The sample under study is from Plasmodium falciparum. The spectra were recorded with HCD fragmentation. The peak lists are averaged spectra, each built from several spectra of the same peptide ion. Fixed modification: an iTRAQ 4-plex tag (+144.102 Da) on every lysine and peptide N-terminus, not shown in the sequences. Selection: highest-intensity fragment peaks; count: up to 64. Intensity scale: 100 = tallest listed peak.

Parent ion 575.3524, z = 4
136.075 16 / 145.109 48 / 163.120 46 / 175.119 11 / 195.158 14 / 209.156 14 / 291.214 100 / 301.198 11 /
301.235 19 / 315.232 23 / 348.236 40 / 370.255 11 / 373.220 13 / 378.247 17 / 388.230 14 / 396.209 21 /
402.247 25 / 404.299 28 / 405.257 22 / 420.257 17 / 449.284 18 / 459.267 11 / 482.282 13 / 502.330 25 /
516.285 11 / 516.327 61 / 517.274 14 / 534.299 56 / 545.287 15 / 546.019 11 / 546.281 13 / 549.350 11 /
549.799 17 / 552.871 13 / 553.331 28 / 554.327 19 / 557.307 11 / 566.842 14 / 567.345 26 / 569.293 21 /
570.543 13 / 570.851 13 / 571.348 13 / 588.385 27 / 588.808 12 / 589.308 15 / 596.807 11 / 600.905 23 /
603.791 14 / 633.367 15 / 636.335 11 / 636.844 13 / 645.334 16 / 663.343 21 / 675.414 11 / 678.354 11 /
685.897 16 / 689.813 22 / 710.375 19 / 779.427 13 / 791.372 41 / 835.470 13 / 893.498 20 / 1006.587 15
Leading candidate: KIVLADKPPIQEENK, probability 0.99
Chemical formula: C93[13C]12H180N24[15N]4O28 | Theoretical neutral mass: 2297.3806 Da | Backbone bonds with an ion: 8 of 14 | Order not shown by the fragments: I2-V3, L4-D6, P8-Q11
Fragment matches: y1 = 291.214, y2 = 405.257, y3 = 534.299, y4 = 663.343, y8²⁺ = 549.799, y9²⁺ = 685.897, y12²⁺ = 835.470, b1²⁺ = 209.156, b3²⁺ = 315.232, b7²⁺ = 600.905, b11³⁺ = 546.019, y2-NH3 = 388.230, y3-H2O = 516.285, y3-NH3 = 517.274, y4-H2O = 645.334, prec-H2O⁴⁺ = 570.851, internal ADK = 459.267, intact tag = 145.109